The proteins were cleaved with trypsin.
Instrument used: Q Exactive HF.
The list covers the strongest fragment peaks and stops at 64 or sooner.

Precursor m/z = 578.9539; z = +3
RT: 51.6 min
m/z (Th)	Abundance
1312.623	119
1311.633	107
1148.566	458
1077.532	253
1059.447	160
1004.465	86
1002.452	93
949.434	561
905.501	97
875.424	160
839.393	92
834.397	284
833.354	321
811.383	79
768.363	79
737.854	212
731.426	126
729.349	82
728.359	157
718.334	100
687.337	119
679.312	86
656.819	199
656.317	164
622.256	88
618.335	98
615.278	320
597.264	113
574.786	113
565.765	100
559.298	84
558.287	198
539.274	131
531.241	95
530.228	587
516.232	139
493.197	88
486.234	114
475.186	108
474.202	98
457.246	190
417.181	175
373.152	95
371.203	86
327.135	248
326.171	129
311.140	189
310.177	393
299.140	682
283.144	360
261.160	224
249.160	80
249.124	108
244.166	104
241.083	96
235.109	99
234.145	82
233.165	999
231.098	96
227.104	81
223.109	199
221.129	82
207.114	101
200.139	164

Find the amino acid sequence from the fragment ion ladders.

The precursor has m/z 578.9539 and charge 3+, which gives a neutral mass of 1733.840 Da.

Here is the y series, read from the C-terminus and starting from water plus a proton (19.018):
y2 310.177: +291.159 = tentatively K + Y, order unknown
y3 457.246: +147.069 = F
y4 558.287: +101.041 = T
y5 687.337: +129.050 = E
y6 834.397: +147.060 = F
y7 949.434: +115.037 = D
y8 1077.532: +128.098 = K
y9 1148.566: +71.034 = A
y10 1311.633: +163.067 = Y
From the last y ion to the whole peptide (MH+): 423.21 = a gap of unknown composition

Sequence with mass gaps: [423.21]YAKDFETF[291.159].

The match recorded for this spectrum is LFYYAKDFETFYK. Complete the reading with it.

423.21: LFY, 423.216 by calculation
291.159: YK, 291.158 by calculation
Total: 1733.834 Da calculated, 1733.840 Da from the precursor.

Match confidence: confident, 99%
Peak identities:
310.177: y2
457.246: y3
558.287: y4
687.337: y5
834.397: y6
949.434: y7
1077.532: y8
539.274: y8²⁺
1148.566: y9
574.786: y9²⁺
1311.633: y10
656.317: y10²⁺
737.854: y11²⁺
811.383: y12²⁺
261.160: b2
233.165: a2
474.202: FYY internal
493.197: DFET internal
656.819: y10²⁺ isotope